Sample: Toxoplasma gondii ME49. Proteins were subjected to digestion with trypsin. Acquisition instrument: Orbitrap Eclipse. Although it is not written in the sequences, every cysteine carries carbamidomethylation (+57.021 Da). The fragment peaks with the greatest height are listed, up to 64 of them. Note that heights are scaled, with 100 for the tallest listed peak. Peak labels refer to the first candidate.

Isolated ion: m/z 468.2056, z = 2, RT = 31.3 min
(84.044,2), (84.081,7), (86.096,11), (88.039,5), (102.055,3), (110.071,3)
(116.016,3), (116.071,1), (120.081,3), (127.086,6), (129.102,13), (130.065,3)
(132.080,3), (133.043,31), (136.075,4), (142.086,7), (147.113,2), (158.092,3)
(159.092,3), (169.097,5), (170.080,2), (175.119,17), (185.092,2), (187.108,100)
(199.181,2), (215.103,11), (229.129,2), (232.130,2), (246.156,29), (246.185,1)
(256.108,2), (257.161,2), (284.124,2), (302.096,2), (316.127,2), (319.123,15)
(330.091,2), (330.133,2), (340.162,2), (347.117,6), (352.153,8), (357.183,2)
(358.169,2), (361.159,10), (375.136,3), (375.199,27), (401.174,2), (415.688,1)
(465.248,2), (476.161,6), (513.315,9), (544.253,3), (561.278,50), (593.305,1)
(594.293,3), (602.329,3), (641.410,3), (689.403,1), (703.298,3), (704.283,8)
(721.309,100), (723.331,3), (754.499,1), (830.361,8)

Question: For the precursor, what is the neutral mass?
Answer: It is 934.397 Da, since (m/z − 1.00728) × 2 gives that value.

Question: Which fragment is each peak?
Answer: E-H2O immonium = 84.044, a1 = 88.039, E immonium = 102.055, C(cam) immonium = 133.043, y1-NH3 = 158.092, W immonium = 159.092, y1 = 175.119, a2 = 187.108, b2 = 215.103, y2-NH3 = 229.129, y2 = 246.156, internal WE = 316.127, internal CW-CO = 319.123, internal CW = 347.117, y5-H2O^2 = 352.153, y3-NH3 = 358.169, y5^2 = 361.159, b3 = 375.136, y3 = 375.199, internal CWE = 476.161, y4-NH3 = 544.253, y4 = 561.278, y5-H2O = 703.298, y5-NH3 = 704.283, y5 = 721.309

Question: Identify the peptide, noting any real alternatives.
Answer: DVCWEAR - 99%

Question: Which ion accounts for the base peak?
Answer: The m/z 187.108 peak is a2, meaning the first 2 residues (DV), charge 1+, minus CO.

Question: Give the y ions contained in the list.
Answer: y1, y2, y3, y4 and y5.

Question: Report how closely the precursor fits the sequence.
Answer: Error in ppm: -0.1 (calculated m/z 468.2056).

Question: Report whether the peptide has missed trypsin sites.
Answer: None present.